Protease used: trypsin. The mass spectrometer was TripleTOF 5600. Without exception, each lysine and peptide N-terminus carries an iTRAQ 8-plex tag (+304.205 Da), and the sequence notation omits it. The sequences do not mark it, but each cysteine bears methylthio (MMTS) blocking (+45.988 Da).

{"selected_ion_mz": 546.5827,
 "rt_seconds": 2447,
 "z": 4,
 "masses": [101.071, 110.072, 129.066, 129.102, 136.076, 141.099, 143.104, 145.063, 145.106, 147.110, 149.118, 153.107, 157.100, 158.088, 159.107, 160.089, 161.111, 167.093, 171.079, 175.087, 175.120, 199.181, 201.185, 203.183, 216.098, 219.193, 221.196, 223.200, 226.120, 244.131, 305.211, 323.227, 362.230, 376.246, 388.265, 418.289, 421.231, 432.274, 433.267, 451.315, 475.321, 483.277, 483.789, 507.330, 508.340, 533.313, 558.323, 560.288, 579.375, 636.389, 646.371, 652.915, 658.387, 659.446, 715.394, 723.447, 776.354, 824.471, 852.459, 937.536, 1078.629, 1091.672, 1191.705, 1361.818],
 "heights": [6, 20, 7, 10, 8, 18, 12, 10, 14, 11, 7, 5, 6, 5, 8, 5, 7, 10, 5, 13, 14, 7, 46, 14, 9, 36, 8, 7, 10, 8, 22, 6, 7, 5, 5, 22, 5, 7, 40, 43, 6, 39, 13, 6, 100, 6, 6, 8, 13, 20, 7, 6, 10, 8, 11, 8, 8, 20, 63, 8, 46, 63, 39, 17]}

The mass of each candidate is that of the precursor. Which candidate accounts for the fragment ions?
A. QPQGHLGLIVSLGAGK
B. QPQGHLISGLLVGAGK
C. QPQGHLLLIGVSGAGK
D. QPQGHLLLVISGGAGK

Option C: QPQGHLLLIGVSGAGK.

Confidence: almost certain
Assigned peaks: 451.32 is y1+, 508.34 is y2+, 579.38 is y3+, 636.39 is y4+, 433.27 is b1+, 658.39 is b3+, 715.39 is b4+, 852.46 is b5+, 483.28 is b6++, 1078.63 is b7+, 1191.71 is b8+, 652.92 is b9++, 1361.82 is b10+, 129.07 is int(GA), 216.10 is int(SGA), 226.12 is int(PQ), 244.13 is int(GVS), 101.07 is immonium Q, 110.07 is immonium H, 305.21 is whole tag